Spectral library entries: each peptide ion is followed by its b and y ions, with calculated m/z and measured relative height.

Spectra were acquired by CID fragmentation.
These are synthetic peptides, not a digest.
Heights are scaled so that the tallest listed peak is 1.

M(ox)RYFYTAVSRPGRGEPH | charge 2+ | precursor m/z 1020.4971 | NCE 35
749.369:0.17 [y7+] 801.404:0.17 [b13++] 829.915:0.33 [b14++] 894.436:1.00 [b15++] 942.962:0.17 [b16++]

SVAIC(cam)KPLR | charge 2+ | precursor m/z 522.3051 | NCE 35
175.119:0.02 [y1+] 187.108:0.12 [b2+] 258.145:0.24 [b3+] 337.194:0.07 [y5++] 371.229:0.05 [b4+] 385.256:0.25 [y3+] 393.736:0.19 [y6++] 429.255:1.00 [y7++]
478.789:0.05 [y8++] 513.351:0.28 [y4+] 531.260:0.02 [b5+] 673.381:0.63 [y5+] 786.465:0.19 [y6+] 857.503:0.33 [y7+] 869.491:0.03 [b8+]

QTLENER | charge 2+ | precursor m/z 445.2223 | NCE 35
175.119:0.21 [y1+] 230.114:0.14 [b2+] 304.162:0.14 [y2+] 330.669:0.36 [y5++] 343.198:0.14 [b3+] 381.193:0.07 [y6++] 418.204:1.00 [y3+] 547.247:0.43 [y4+]
586.283:0.07 [b5+] 660.331:0.21 [y5+] 715.326:0.07 [b6+]

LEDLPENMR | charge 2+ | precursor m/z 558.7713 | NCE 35
243.134:0.17 [b2+] 306.159:0.01 [y2+] 323.652:0.03 [y5++] 358.161:0.32 [b3+] 420.202:0.02 [y3+] 471.245:0.32 [b4+] 502.229:0.04 [y8++] 549.245:0.17 [y4+]
646.298:1.00 [y5+] 759.382:0.09 [y6+] 874.409:0.45 [y7+] 1003.451:0.02 [y8+]

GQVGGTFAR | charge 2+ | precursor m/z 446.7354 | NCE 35
175.119:0.03 [y1+] 186.087:0.58 [b2+] 246.156:0.02 [y2+] 285.156:0.40 [b3+] 342.177:0.07 [b4+] 354.195:0.05 [y7++] 393.224:0.05 [y3+] 399.199:0.02 [b5+]
494.272:0.03 [y4+] 500.246:0.02 [b6+] 551.294:0.14 [y5+] 608.315:1.00 [y6+] 707.383:0.74 [y7+] 718.352:0.03 [b8+]

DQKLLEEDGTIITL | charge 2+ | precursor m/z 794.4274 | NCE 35
233.150:0.17 [y2+] 244.093:0.03 [b2+] 346.234:0.21 [y3+] 372.188:0.11 [b3+] 459.318:0.06 [y4+] 485.272:0.20 [b4+] 486.238:0.13 [b8++] 514.748:0.02 [b9++]
560.365:0.01 [y5+] 565.272:0.08 [b10++] 598.356:0.61 [b5+] 617.387:0.10 [y6+] 621.814:0.23 [b11++] 672.885:0.21 [y12++] 678.356:0.40 [b12++] 727.398:0.51 [b6+]
728.880:1.00 [b13++] 732.414:0.20 [y7+] 736.914:0.17 [y13++] 856.441:0.40 [b7+] 861.456:0.33 [y8+] 971.468:0.31 [b8+] 990.499:0.44 [y9+] 1028.490:0.07 [b9+]
1103.583:0.11 [y10+] 1129.537:0.29 [b10+] 1216.667:0.10 [y11+] 1242.621:0.86 [b11+] 1344.762:0.08 [y12+] 1355.705:0.98 [b12+]

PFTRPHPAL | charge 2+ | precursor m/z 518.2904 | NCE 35
203.139:0.02 [y2+] 245.128:0.03 [b2+] 300.192:0.43 [y3+] 346.176:0.01 [b3+] 368.698:0.08 [b6++] 396.230:0.02 [y7++] 417.224:0.19 [b7++] 437.251:0.01 [y4+]
452.743:1.00 [b8++] 469.764:0.04 [y8++] 502.277:0.09 [b4+] 534.303:0.03 [y5+] 599.330:0.02 [b5+] 690.405:0.02 [y6+] 736.389:0.96 [b6+] 791.452:0.13 [y7+]
938.521:0.03 [y8+]

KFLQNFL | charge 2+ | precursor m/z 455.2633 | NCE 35
132.102:0.09 [y1+] 276.171:0.08 [b2+] 279.170:0.21 [y2+] 316.182:0.03 [b5++] 389.255:0.69 [b3+] 393.213:0.27 [y3+] 517.313:0.36 [b4+] 521.272:0.21 [y4+]
631.356:0.29 [b5+] 634.356:0.08 [y5+] 778.425:1.00 [b6+]

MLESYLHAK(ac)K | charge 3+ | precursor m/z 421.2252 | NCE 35
245.132:0.12 [b2+] 263.161:0.01 [y4++] 374.174:0.02 [b3+] 388.255:0.02 [y3+] 401.235:0.02 [y6++] 444.751:0.11 [y7++] 509.272:1.00 [y8++] 525.314:0.02 [y4+]
565.814:0.45 [y9++]

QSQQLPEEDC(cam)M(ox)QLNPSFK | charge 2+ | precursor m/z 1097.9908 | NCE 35
344.156:0.02 [b3+] 381.213:0.01 [y3+] 472.215:0.02 [b4+] 478.266:0.32 [y4+] 585.299:0.12 [b5+] 592.309:0.14 [y5+] 705.393:0.04 [y6+] 805.845:0.13 [y13++]
811.394:0.02 [b7+] 833.452:0.04 [y7+] 862.387:0.09 [y14++] 926.416:0.03 [y15++] 940.437:0.03 [b8+] 980.487:0.03 [y8+] 990.445:0.06 [y16++] 1033.962:0.05 [y17++]
1055.464:0.04 [b9+] 1140.518:0.11 [y9+] 1255.545:0.13 [y10+] 1384.587:0.08 [y11+] 1490.589:0.02 [b12+] 1513.630:0.02 [y12+] 1603.673:0.05 [b13+] 1610.682:1.00 [y13+]
1717.716:0.14 [b14+] 1723.767:0.06 [y14+] 1851.825:0.02 [y15+]